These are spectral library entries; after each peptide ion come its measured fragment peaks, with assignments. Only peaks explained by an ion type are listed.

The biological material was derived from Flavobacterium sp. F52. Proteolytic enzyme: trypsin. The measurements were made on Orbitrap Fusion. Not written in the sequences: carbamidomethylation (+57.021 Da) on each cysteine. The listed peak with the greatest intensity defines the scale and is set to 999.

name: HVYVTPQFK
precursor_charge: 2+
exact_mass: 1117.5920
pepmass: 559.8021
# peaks
	226.118 / 58 [int(PQ)]
	237.136 / 161 [b2]
	294.182 / 90 [y2]
	364.188 / 80 [int(YVT)]
	373.186 / 100 [int(PQF)]
	382.188 / 158 [b3-H2O]
	400.198 / 237 [b3]
	405.213 / 80 [y3-NH3]
	422.238 / 53 [y3]
	499.261 / 148 [b4]
	519.291 / 999 [y4]
	551.289 / 88 [precursor-NH3++]
	582.301 / 227 [b5-H2O]
	600.312 / 469 [b5]
	603.318 / 47 [y5-NH3]
	620.336 / 325 [y5]
	697.362 / 72 [b6]
	719.406 / 179 [y6]
	825.427 / 103 [b7]
	882.469 / 848 [y7]
	981.536 / 238 [y8]
Estimated probability: 0.99

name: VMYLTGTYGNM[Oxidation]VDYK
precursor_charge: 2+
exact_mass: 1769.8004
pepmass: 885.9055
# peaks
	378.200 / 288 [int(YLT)]
	394.181 / 999 [b3]
	425.202 / 570 [y3]
	507.257 / 913 [b4]
	524.269 / 353 [y4]
	608.309 / 368 [b5]
	623.775 / 459 [y11-H2O++]
	632.777 / 414 [y11++]
	680.312 / 242 [y12-H2O++]
	766.377 / 484 [b7]
	770.854 / 923 [y13++]
	836.369 / 272 [y14++]
	842.371 / 878 [y7]
	843.381 / 918 [y7 isotope]
	876.899 / 696 [precursor-H2O++]
	1005.435 / 358 [y8]
	1163.502 / 560 [y10]
	1164.504 / 636 [y10 isotope]
	1264.555 / 812 [y11]
	1377.631 / 464 [y12]
Estimated probability: 0.99

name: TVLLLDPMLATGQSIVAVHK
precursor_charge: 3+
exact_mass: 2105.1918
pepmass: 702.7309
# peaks
	201.125 / 51 [b2]
	227.176 / 115 [int(LL)]
	284.172 / 80 [y2]
	314.208 / 221 [b3]
	340.257 / 55 [int(LLL)]
	342.182 / 55 [int(PML)]
	383.235 / 65 [y3]
	399.295 / 52 [a4]
	427.291 / 139 [b4]
	454.275 / 54 [y4]
	455.286 / 248 [int(LLLD)]
	522.367 / 92 [b5-H2O]
	553.345 / 143 [y5]
	655.395 / 88 [b6]
	666.429 / 119 [y6]
	717.399 / 51 [y14-H2O++]
	717.895 / 78 [y14-NH3++]
	726.402 / 999 [y14++]
	753.461 / 160 [y7]
	775.411 / 94 [y15-NH3++]
	783.917 / 236 [y15++]
	784.418 / 322 [y15++ isotope]
	831.951 / 70 [y16-NH3++]
	840.454 / 149 [y16++]
	840.957 / 196 [y16++ isotope]
	883.489 / 50 [b8]
	896.999 / 150 [y17++]
	938.541 / 294 [y9]
	953.543 / 214 [y18++]
	1039.592 / 244 [y10]
	1110.619 / 194 [y11]
Estimated probability: 0.90